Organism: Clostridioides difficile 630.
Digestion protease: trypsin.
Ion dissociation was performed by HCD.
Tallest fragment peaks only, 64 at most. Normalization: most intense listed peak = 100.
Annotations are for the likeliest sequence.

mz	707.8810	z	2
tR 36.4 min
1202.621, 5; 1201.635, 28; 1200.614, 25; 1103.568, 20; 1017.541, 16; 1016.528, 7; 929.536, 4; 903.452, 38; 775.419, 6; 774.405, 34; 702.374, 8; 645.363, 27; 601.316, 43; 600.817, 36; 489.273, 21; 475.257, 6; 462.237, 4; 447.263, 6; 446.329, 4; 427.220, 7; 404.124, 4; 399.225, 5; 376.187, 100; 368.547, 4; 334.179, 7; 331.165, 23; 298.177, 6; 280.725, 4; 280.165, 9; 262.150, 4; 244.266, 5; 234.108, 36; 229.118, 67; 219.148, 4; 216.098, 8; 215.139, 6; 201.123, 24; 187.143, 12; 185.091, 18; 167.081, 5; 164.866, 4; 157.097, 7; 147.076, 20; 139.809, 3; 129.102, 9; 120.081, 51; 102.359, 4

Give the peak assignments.
ion	m/z
y12^2+ iso1	601.32
y9	903.45
y12^2+	600.82
y8	774.41
y7	645.36
y12	1200.61
y5	489.27
y11	1103.57
a2	187.14
internal PSI-H2O	280.17
internal PSIE	427.22
y10	1016.53
b2	215.14
internal PSI	298.18
b4	399.23
y2	262.15

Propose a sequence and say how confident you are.
LTPSIEEGVGGLSR, 0.99

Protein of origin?
DUF1700 domain-containing protein (CD630_13460, Q18BK7), residues 163 to 176.

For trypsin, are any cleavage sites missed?
No site was missed.

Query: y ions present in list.
y2, y5, y7, y8, y9, y10, y11 and y12.

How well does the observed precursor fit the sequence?
+0.8 ppm, based on a calculated m/z of 707.8805.